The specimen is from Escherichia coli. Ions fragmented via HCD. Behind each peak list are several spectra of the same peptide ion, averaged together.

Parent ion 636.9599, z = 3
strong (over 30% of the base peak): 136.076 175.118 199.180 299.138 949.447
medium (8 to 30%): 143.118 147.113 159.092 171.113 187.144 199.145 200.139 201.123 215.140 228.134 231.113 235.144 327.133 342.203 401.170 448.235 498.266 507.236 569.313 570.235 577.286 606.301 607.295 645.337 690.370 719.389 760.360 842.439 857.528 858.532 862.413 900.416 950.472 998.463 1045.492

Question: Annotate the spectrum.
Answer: y1 (147.113), y4 (448.235), y5 (577.286), y6 (690.370), y8 (862.413), y9 (949.447), b2 (327.133), b4 (570.235), a2 (299.138), immonium Y (136.076), immonium W (159.092)

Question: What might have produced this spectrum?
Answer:
* YYGWYVQSGDLETAEK (99%)